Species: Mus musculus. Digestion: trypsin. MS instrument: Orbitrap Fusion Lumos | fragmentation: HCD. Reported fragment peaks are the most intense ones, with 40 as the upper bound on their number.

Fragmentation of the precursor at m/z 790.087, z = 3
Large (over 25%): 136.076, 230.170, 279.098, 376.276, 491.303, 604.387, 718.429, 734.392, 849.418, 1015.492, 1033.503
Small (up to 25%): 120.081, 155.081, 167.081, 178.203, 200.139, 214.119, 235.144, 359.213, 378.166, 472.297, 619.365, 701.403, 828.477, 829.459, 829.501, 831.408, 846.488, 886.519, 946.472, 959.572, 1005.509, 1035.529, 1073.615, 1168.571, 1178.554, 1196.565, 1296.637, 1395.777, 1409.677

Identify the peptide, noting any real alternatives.
1. [+229.1629]-ELFDDPSYVNIQNLDK[+229.1629]: almost certain, 99%

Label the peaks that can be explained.
y1 at 376.276, y2 at 491.303, y3 at 604.387, y4 at 718.429, y5 at 846.488, y6 at 959.572, y7 at 1073.615, b1 at 359.213, b2 at 472.297, b3 at 619.365, b4 at 734.392, b5 at 849.418, b6 at 946.472, b7 at 1033.503, b8 at 1196.565, b10 at 1409.677, y4-NH3 at 701.403, y5-H2O at 828.477, y5-NH3 at 829.459, b5-H2O at 831.408, b7-H2O at 1015.492, b8-H2O at 1178.554, a7 at 1005.509, a8 at 1168.571, internal VN at 214.119, F immonium at 120.081, Y immonium at 136.076, tag ion at 230.170